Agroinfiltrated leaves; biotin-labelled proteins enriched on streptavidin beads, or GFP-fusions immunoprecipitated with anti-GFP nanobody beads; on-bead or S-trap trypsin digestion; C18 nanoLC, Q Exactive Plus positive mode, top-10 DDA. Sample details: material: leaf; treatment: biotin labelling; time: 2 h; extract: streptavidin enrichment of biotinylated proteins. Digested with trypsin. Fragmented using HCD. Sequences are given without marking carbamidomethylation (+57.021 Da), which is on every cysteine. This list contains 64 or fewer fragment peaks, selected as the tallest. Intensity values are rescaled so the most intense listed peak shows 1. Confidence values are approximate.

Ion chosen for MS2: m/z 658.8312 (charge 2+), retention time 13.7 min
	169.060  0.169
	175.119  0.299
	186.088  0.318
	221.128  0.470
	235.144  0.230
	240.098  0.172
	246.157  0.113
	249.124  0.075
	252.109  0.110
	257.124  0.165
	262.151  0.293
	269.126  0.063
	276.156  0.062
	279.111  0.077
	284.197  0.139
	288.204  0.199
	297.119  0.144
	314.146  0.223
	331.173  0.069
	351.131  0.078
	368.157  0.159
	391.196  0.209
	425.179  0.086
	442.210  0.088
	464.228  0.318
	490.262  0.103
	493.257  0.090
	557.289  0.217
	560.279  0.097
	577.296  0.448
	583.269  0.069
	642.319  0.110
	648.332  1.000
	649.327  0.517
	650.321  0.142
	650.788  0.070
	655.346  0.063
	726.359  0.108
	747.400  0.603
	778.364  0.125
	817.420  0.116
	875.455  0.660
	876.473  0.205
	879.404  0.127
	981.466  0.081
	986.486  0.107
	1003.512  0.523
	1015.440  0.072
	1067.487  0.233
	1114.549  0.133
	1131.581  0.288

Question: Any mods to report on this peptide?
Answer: No, nothing to report.

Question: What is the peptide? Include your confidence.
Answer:
1. GQQQQVASVESR (prob. 0.99)

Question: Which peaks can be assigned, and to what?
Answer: 648.332 = y_6+, 875.455 = y_8+, 747.400 = y_7+, 1003.512 = y_9+, 577.296 = y_5+, 186.088 = b_2+, 175.119 = y_1+, 262.151 = y_2+, 1131.581 = y_10+, 314.146 = b_3+, 557.289 = y_10-H2O++, 391.196 = y_3+, 169.060 = b_2-NH3+, 257.124 = int. QQ, 297.119 = b_3-NH3+, 650.321 = p-NH3++, 1114.549 = y_10-NH3+, 986.486 = y_9-NH3+, 490.262 = y_4+, 493.257 = y_9-H2O++, 442.210 = b_4+, 425.179 = b_4-NH3+